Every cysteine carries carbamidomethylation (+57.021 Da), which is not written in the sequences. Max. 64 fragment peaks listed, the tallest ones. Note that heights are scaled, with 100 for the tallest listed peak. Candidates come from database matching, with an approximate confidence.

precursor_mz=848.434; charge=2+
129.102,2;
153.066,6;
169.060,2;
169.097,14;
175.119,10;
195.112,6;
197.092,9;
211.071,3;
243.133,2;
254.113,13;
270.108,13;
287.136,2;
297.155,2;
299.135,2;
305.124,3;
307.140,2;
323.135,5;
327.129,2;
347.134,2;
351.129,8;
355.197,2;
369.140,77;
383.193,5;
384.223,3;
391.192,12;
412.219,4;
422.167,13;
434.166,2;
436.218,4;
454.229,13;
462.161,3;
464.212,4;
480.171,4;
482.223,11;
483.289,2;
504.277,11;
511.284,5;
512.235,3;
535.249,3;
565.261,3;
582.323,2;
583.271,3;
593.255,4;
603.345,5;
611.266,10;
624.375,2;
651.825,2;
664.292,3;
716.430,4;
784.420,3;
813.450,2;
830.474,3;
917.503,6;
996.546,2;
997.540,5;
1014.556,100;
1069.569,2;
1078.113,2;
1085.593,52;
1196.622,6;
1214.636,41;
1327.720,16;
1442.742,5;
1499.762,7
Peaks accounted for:
y1+ +R	175.119
y3+ +SE	391.192
y4+ +I	504.277
y5+ +V	603.345
y6+ +L	716.430
y7+ +N	830.474
y8+ +S	917.503
y9+ +P	1014.556
y10+ +A	1085.593
y11+ +E	1214.636
y12+ +L	1327.720
y13+ +D	1442.742
y14+ +G	1499.762
b2+ +[Acetyl]-GP	197.092
b3+ +G	254.113
b4+ +D	369.140
b5+ +L	482.223
b6+ +E	611.266
y2-NH3+	287.136
y7-NH3+	813.450
y9-H2O+	996.546
y11-H2O+	1196.622
b4-H2O+	351.129
b5-H2O+	464.212
b6-H2O+	593.255
b7-H2O+	664.292
a2+	169.097
a5+	454.229
a6+	583.271
int(LE)	243.133
int(PGD)	270.108
int(PSN)	299.135
int(PGDL)	383.193
int(PSNL)	412.219
int(PSNLV)	511.284
int(PGDLE)	512.235
int(PSNLVI)	624.375
Peptide: [Acetyl]-GPGDLEAPSNLVISER - 99%
PTMs: acetylation on the N-terminus; From protein: Collagen alpha-1(XII) chain (COL12A1, Q99715); Observed mass: 1694.853 Da

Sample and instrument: The sample was sourced from Homo sapiens. Conditions of this sample: clinical group: histologically normal; time: adult; material: testis; extract: SDS-PAGE gel protein fractionation; method: gel fractionation, LTQ Orbitrap Elite; fraction: 03. The digesting enzyme was trypsin. Ions fragmented via HCD.